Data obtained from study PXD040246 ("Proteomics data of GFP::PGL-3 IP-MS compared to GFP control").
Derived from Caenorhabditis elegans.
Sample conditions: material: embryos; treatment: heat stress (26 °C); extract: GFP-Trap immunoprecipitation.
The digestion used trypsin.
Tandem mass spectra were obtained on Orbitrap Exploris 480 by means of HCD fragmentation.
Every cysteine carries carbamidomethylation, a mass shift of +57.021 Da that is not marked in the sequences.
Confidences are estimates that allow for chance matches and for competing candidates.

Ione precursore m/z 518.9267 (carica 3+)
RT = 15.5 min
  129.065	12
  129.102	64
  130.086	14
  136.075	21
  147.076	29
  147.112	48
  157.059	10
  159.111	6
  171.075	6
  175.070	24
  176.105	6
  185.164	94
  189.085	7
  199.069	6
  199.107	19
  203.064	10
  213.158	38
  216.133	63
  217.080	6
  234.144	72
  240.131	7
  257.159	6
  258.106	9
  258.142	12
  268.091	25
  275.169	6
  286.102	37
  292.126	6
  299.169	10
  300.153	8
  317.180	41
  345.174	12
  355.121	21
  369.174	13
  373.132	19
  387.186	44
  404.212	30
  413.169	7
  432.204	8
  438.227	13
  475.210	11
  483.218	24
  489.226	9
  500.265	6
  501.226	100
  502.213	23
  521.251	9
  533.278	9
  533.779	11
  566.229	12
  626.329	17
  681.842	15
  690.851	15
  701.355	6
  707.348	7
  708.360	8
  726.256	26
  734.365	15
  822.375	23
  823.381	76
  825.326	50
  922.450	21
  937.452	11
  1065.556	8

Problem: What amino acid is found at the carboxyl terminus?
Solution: Lysine, K.

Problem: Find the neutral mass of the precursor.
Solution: The calculation (m/z − 1.00728) × 3 returns 1553.758 Da.

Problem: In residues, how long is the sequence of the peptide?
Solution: Residues: 13.

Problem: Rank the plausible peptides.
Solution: {"SSESVKEEQIYQK": "very strong"}

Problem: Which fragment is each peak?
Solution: 129.102 -> y1-18 | 130.086 -> y1-17 | 136.075 -> Imm-Y | 147.076 -> a2 | 147.112 -> y1 | 157.059 -> b2-18 | 175.070 -> b2 | 257.159 -> y2-18 | 258.142 -> y2-17 | 275.169 -> y2 | 286.102 -> b3-18 | 369.174 -> int. KEE-18 | 373.132 -> b4-18 | 387.186 -> int. KEE | 438.227 -> y3 | 533.278 -> y8^2 | 533.779 -> y8^2 13C | 626.329 -> y10^2 | 681.842 -> y11-18^2 | 690.851 -> y11^2 | 734.365 -> y12^2 | 937.452 -> y7 | 1065.556 -> y8

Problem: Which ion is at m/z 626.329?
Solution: Ion y10^2 is the peak at m/z 626.329: the last 10 residues (SVKEEQIYQK), charge 2+.

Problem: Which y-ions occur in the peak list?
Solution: y1, y2, y3, y7, y8, y10, y11 and y12.

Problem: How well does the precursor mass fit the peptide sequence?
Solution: m/z calculated: 518.9264. Resulting error: +0.6 ppm.